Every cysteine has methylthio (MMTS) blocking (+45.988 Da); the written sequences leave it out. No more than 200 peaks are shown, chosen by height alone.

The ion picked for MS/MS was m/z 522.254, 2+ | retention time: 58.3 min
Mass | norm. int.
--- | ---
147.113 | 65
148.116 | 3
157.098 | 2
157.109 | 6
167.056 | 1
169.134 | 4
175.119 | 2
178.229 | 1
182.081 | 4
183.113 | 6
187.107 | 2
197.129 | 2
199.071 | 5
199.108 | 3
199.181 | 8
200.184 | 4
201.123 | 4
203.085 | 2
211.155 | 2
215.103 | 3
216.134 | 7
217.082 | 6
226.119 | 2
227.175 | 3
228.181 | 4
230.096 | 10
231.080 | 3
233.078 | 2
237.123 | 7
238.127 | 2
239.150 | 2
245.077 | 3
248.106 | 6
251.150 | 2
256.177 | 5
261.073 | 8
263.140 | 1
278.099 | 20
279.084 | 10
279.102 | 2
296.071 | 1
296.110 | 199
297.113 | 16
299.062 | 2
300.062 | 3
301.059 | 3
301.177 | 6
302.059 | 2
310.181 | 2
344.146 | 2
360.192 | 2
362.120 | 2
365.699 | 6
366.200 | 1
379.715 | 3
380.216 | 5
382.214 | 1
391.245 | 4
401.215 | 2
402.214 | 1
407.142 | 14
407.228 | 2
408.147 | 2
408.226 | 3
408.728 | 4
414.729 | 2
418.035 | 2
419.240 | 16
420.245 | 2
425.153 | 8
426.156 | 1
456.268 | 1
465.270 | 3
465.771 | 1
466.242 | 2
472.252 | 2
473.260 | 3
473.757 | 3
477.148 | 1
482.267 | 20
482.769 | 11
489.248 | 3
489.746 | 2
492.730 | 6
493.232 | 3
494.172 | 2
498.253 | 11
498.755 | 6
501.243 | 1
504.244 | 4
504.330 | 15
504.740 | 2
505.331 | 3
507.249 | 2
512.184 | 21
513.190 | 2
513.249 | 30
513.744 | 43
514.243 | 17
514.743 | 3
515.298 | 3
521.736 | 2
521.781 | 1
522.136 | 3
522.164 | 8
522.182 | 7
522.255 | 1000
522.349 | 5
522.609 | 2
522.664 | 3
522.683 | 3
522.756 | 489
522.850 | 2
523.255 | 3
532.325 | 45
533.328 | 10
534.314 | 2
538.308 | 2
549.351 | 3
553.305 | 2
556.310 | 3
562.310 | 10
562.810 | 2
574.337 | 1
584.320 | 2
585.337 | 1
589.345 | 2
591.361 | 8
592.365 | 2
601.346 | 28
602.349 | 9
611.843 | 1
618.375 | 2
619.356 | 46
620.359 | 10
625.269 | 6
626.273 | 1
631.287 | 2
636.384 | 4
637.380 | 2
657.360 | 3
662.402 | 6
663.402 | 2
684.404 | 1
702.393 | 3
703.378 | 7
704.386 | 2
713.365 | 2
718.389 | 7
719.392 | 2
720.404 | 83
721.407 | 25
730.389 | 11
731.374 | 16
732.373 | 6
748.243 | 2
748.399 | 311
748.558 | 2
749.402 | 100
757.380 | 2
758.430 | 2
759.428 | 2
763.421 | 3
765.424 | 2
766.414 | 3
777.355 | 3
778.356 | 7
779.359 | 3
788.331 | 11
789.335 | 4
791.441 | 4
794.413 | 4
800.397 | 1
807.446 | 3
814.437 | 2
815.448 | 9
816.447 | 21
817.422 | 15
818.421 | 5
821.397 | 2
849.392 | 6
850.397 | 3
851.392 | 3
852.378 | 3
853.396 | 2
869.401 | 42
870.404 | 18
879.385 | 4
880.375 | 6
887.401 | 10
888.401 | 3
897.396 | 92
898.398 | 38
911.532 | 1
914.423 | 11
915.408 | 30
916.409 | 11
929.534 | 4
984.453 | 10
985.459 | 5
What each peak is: 147.113 [y1], 148.116 [y1 isotope], 183.113 [int LS-H2O], 199.071 [int SE-H2O], 201.123 [int LS], 217.082 [int SE], 228.181 [a2], 239.150 [b2-NH3], 256.177 [b2], 263.140 [int VY], 278.099 [y2-H2O], 279.084 [y2-NH3], 279.102 [y2-H2O isotope], 296.110 [y2], 297.113 [y2 isotope], 301.177 [b5-H2O 2+], 310.181 [b5 2+], 365.699 [b6-H2O 2+], 366.200 [b6-H2O 2+ isotope], 391.245 [a3], 407.142 [y3-H2O], 408.147 [y3-H2O isotope], 419.240 [b3], 420.245 [b3 isotope], 425.153 [y3], 426.156 [y3 isotope], 493.232 [int YLSE], 494.172 [y4-H2O], 504.330 [a4], 505.331 [a4 isotope], 512.184 [y4], 513.190 [y4 isotope], 513.249 [precursor-H2O 2+], 513.744 [precursor-NH3 2+], 514.243 [precursor-NH3 2+ isotope], 514.743 [precursor-NH3 2+ 2nd isotope], 515.298 [b4-NH3], 522.255 [precursor 2+], 532.325 [b4], 533.328 [b4 isotope], 591.361 [a5], 592.365 [a5 isotope], 601.346 [b5-H2O], 602.349 [b5-H2O isotope], 619.356 [b5], 620.359 [b5 isotope], 625.269 [y5], 626.273 [y5 isotope], 720.404 [a6], 721.407 [a6 isotope], 730.389 [b6-H2O], 731.374 [b6-NH3], 732.373 [b6-NH3 isotope], 748.399 [b6], 749.402 [b6 isotope], 788.331 [y6], 789.335 [y6 isotope], 869.401 [a7], 870.404 [a7 isotope], 879.385 [b7-H2O], 880.375 [b7-NH3], 887.401 [y7], 888.401 [y7 isotope], 897.396 [b7], 898.398 [b7 isotope]
Suggested sequence: RVYLSECK
Reliability: 99%
Formula: C44H74N12O13S2 | Calculated mass: 1042.4940 Da | Cleavages seen: 7 of 7 | Species: Mus musculus | Observed mass: 1042.493 Da | Residues the ladder does not order: none

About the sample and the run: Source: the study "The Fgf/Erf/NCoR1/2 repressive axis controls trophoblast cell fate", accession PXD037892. In terms of species, the sample is from Mus musculus. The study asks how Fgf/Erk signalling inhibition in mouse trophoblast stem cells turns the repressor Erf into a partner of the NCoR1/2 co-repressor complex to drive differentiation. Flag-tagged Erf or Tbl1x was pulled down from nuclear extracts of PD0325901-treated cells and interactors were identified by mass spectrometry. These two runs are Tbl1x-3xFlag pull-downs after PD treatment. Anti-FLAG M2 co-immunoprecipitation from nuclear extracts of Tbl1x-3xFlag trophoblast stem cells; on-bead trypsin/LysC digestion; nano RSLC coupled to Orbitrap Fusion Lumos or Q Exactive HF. Sample conditions: strain: TSGFP trophoblast stem cell line; material: trophoblast stem cells; genotype: Tbl1x-3xFlag overexpression; treatment: PD0325901; dose: 3 µM; extract: anti-FLAG co-immunoprecipitation of nuclear extract, on-bead digest; method: Orbitrap Fusion Lumos. The digest was prepared with trypsin. Precursor fragmentation: HCD.